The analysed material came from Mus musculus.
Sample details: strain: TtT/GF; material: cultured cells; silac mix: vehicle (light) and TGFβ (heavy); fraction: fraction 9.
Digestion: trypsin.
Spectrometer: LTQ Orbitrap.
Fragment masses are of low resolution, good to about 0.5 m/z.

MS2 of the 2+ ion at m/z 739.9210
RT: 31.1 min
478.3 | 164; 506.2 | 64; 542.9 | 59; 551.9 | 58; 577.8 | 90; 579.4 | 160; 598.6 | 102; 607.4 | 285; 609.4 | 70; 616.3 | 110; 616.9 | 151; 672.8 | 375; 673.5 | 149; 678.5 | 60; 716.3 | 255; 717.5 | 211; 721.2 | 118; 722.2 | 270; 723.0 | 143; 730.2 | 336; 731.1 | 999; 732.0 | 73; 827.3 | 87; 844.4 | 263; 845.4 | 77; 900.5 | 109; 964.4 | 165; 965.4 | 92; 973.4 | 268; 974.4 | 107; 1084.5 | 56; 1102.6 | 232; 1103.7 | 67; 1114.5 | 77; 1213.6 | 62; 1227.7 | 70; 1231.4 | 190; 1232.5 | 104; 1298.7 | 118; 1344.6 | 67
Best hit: K[Label:13C(6)]LEEEQHTLLAR[Label:13C(6)]
Match confidence: 0.99
Alternatives: none close
Modifications: a heavy SILAC label on K1 and a heavy SILAC label on R12
Calculated mass: 1477.8291 Da
Precursor error: -1.2 ppm
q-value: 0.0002
Protein match: Inhibitor of nuclear factor kappa-B kinase-interacting protein (Ikbip, Q9DBZ1)
Organism: Mus musculus
Order not shown by the fragments: T8-L9
Assigned peaks: [(579.4, "y5+"), (716.3, "y6+"), (844.4, "y7+"), (973.4, "y8+"), (1102.6, "y9+"), (551.9, "y9++"), (1231.4, "y10+"), (616.3, "y10++"), (1344.6, "y11+"), (672.8, "y11++"), (506.2, "b4+"), (900.5, "b7+"), (1114.5, "b9+"), (1227.7, "b10+"), (1298.7, "b11+"), (827.3, "y7-NH3+"), (1084.5, "y9-H2O+"), (542.9, "y9-H2O++"), (1213.6, "y10-H2O+"), (478.3, "y4+ or a4+"), (607.4, "y10-H2O++ or a5+"), (731.1, "prec-H2O++"), (845.4, "y7+ M+1"), (974.4, "y8+ M+1"), (1103.7, "y9+ M+1"), (1232.5, "y10+ M+1")]